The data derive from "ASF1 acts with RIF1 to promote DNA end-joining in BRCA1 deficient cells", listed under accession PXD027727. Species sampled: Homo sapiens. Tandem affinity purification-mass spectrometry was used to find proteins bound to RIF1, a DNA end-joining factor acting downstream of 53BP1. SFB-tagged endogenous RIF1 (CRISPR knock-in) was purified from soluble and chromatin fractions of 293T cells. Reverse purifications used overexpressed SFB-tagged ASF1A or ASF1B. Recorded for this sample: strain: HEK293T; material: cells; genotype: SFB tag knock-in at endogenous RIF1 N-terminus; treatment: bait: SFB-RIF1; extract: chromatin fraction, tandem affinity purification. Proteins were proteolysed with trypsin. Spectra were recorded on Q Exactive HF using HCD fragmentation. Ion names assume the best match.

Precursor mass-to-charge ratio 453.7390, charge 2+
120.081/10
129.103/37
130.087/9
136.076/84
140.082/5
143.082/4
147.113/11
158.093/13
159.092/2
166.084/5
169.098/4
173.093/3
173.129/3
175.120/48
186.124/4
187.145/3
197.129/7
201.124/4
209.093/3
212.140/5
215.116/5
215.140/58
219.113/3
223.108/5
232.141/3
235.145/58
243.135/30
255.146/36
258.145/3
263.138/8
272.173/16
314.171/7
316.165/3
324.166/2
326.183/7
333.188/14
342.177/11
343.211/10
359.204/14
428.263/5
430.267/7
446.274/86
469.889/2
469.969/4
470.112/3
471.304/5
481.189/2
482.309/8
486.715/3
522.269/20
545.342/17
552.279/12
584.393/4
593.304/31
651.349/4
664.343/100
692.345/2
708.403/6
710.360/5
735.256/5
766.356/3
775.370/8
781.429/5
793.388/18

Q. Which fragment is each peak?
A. y1 = 175.120, y2 = 272.173, y3 = 359.204, y4 = 522.269, y5 = 593.304, y6 = 664.343, y7 = 793.388, b2 = 243.135, b3 = 314.171, y1-NH3 = 158.093, y2-NH3 = 255.146, y3-NH3 = 342.177, y6-NH3++ = 324.166, y7-H2O = 775.370, a2 = 215.140, int(AA) = 143.082, immonium Y = 136.076

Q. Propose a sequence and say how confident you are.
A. LEAAYSPR (prob. 99%)